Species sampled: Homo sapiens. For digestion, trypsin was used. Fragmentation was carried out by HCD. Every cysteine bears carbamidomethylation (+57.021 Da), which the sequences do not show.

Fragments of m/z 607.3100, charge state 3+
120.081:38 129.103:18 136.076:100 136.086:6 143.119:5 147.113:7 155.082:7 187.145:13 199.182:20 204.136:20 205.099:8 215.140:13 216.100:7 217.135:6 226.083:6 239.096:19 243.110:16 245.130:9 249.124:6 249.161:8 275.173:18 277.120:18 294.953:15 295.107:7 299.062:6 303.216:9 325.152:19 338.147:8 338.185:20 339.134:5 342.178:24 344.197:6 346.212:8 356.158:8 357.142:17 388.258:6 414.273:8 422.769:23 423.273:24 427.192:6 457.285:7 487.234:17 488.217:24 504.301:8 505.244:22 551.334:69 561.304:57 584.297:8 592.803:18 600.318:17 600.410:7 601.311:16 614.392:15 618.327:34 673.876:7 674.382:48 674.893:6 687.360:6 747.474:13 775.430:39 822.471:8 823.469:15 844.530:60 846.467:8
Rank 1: QNVYIPGSN[Deamidated]ATLTNAAGK, 85%
Molecular formula: C78H126N22O28
Mass error: -1.7 ppm
Backbone bonds with an ion: 12 of 17
Neutral mass: 1818.908 Da
Fragment annotation: 147.113 (y1 +K) | 204.136 (y2 +G) | 275.173 (y3 +A) | 346.212 (y4 +A) | 561.304 (y6 +TN) | 674.382 (y7 +L) | 775.430 (y8 +T) | 846.467 (y9 +A) | 243.110 (b2 +QN) | 342.178 (b3 +V) | 505.244 (b4 +Y) | 618.327 (b5 +I) | 129.103 (y1-H2O) | 592.803 (y13-H2O^2) | 226.083 (b2-NH3) | 325.152 (b3-NH3) | 487.234 (b4-H2O) | 488.217 (b4-NH3) | 600.318 (b5-H2O) | 601.311 (precursor-H2O^3) | 155.082 (PG internal) | 187.145 (TL-CO internal) | 215.140 (TL internal) | 216.100 (TN internal) | 357.142 (PGSN[Deamidated] internal) | 136.076 (Y immonium)